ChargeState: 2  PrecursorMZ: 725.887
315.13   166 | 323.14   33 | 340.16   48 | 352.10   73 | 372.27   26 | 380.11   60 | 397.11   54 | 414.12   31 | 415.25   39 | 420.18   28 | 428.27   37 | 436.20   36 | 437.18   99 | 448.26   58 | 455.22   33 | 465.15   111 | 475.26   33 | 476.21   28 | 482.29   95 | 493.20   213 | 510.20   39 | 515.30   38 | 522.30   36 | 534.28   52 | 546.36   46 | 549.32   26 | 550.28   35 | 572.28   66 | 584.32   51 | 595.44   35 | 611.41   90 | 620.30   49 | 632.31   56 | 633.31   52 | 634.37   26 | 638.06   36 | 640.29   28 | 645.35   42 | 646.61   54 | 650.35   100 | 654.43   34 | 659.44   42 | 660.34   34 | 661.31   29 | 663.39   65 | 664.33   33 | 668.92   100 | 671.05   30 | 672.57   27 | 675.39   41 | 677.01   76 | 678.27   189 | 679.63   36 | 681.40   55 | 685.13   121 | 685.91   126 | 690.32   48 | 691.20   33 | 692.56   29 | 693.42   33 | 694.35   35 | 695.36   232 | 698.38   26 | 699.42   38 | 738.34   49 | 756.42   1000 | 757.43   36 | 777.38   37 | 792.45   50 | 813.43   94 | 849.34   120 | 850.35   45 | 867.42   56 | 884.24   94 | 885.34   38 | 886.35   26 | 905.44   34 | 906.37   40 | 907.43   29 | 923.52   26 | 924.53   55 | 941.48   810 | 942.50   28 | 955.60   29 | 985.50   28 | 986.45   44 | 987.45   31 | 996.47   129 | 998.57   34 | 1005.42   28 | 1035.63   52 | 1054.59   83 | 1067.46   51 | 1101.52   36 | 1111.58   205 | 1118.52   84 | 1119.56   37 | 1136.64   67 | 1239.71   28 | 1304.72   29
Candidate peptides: {"[Carbamidomethyl]-GPQGLGQPSGSLPAK": 0.70, "none of these": 0.30}
Measured neutral mass: 1449.759 Da
Labelled peaks: y3 = 315.13, b3-NH3 = 323.14, b3 = 340.16, b4-NH3 = 380.11, b4 = 397.11, y4 = 428.27, a5 = 482.29, b5-NH3 = 493.20, b5 = 510.20, y5 = 515.30, b6-H2O = 549.32, b6-NH3 = 550.28, y6 = 572.28, y13-H2O^2+ = 611.41, y7 = 659.44, y14^2+ = 668.92, b7-NH3 = 678.27, b7 = 695.36, y8 = 756.42, y8 iso1 = 757.43, b8 = 792.45, y9-NH3 = 867.42, y10-H2O = 923.52, y10 = 941.48, y10 iso1 = 942.50, b11-H2O = 1005.42, y11 = 1054.59, y12 = 1111.58, b12-H2O = 1118.52, b12 = 1136.64, y13 = 1239.71, b14 = 1304.72

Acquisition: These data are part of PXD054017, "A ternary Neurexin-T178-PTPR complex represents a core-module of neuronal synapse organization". The study's record names Mus musculus and Rattus norvegicus. Sample conditions: material: brain membrane fraction; treatment: affinity purification with anti-NRX1A; method: Orbitrap Elite, CID top10. The proteins underwent trypsin digestion. Fragment tolerance: 0.5 m/z.